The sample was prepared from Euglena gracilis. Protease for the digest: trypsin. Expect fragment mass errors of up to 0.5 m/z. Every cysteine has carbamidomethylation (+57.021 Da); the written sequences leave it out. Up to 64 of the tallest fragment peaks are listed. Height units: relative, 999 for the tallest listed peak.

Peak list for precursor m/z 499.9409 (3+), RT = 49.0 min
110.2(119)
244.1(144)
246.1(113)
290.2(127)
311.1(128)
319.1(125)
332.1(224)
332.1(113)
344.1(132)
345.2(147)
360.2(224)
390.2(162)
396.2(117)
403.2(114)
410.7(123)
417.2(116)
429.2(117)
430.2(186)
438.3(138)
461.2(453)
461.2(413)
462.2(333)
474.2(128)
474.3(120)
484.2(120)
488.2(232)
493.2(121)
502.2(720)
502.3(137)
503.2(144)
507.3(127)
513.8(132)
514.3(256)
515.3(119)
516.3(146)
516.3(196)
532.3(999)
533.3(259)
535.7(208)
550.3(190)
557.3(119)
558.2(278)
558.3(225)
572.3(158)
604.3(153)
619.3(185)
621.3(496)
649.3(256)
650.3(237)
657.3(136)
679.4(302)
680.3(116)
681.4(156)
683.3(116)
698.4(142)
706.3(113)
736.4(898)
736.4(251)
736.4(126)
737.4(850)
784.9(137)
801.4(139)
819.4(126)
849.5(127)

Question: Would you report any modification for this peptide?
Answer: Yes. Modification list: oxidation on M3.

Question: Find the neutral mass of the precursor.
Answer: Evaluating 3 × (m/z − 1.00728) gives 1496.801 Da.

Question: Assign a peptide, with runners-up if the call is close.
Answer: LAM[Oxidation]VAFLGFATAAAK
ID confidence: 0.99
Other contenders: none in contention

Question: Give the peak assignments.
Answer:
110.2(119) n/a
244.1(144) n/a
246.1(113) n/a
290.2(127) n/a
311.1(128) n/a
319.1(125) n/a
332.1(224) b(3)
332.1(113) n/a
344.1(132) n/a
345.2(147) n/a
360.2(224) y(4)
390.2(162) n/a
396.2(117) n/a
403.2(114) a(4)
410.7(123) n/a
417.2(116) n/a
429.2(117) n/a
430.2(186) n/a
438.3(138) n/a
461.2(453) y(5)
461.2(413) n/a
462.2(333) n/a
474.2(128) n/a
474.3(120) a(5)
484.2(120) b(5)-H2O or b(9)++
488.2(232) n/a
493.2(121) n/a
502.2(720) b(5)
502.3(137) n/a
503.2(144) n/a
507.3(127) n/a
513.8(132) n/a
514.3(256) y(6)-H2O
515.3(119) n/a
516.3(146) n/a
516.3(196) n/a
532.3(999) y(6)
533.3(259) y(6) M+1
535.7(208) n/a
550.3(190) n/a
557.3(119) n/a
558.2(278) n/a
558.3(225) n/a
572.3(158) n/a
604.3(153) n/a
619.3(185) n/a
621.3(496) a(6)
649.3(256) b(6)
650.3(237) n/a
657.3(136) y(13)++
679.4(302) y(7)
680.3(116) y(7) M+1
681.4(156) n/a
683.3(116) n/a
698.4(142) n/a
706.3(113) n/a
736.4(898) y(8)
736.4(251) n/a
736.4(126) n/a
737.4(850) n/a
784.9(137) n/a
801.4(139) b(8)-H2O
819.4(126) b(8)
849.5(127) y(9)

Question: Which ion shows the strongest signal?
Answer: m/z 532.3 is assigned as y(6), that is, the last 6 residues (ATAAAK), charge 1+.

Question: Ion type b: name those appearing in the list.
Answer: b3, b5, b6 and b8.

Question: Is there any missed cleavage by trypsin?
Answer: No.

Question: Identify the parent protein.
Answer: Chloroplast light-harvesting protein CP29 Lhcb4 (A4QPH7), residues 231 to 245.